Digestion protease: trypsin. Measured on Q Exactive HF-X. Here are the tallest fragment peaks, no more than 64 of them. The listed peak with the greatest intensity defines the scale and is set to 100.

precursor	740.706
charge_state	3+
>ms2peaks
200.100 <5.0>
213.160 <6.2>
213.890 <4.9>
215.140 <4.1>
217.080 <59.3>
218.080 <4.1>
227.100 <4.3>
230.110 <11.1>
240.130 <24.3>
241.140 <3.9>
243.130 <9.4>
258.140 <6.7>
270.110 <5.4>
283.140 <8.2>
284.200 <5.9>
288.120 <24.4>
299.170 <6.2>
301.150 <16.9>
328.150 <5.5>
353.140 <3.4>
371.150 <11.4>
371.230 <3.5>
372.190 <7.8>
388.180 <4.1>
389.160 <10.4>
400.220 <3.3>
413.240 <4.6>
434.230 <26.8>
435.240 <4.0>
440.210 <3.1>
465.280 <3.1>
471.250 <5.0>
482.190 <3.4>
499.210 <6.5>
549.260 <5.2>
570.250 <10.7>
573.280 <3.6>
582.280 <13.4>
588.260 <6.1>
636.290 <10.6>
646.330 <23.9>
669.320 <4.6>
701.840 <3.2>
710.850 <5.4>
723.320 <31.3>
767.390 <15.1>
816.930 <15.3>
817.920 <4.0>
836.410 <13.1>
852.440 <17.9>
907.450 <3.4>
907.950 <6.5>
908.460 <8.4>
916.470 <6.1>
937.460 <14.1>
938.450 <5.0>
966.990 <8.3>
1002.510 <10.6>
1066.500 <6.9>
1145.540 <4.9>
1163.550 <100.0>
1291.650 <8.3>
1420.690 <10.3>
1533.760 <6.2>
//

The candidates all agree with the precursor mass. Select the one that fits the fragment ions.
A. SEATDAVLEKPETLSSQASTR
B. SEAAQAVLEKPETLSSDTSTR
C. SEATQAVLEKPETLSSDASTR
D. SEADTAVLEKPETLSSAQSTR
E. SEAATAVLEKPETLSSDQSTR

Candidate C, SEATQAVLEKPETLSSDASTR.

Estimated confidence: 0.99
Peak assignments:
internal VL 213.160
internal TL 215.140
b2 217.080
internal PE 227.100
b3-H2O 270.110
internal ATQ-H2O 283.140
b3 288.120
internal QAV 299.170
internal ATQ 301.150
internal PET 328.150
b4-H2O 371.150
internal LEK 371.230
b4 389.160
internal TQAV 400.220
internal AVLE 413.240
y4 434.230
b5-H2O 499.210
y5 549.260
b6-H2O 570.250
y11-H2O²⁺ 573.280
y11²⁺ 582.280
b6 588.260
y6 636.290
y12²⁺ 646.330
b7-H2O 669.320
y13-H2O²⁺ 701.840
y13²⁺ 710.850
y7 723.320
y14²⁺ 767.390
y15²⁺ 816.930
y8 836.410
y16²⁺ 852.440
y17-H2O²⁺ 907.450
y17-NH3²⁺ 907.950
y17²⁺ 916.470
y9 937.460
y18²⁺ 966.990
y19²⁺ 1002.510
y10 1066.500
y11-H2O 1145.540
y11 1163.550
y12 1291.650
y13 1420.690
y14 1533.760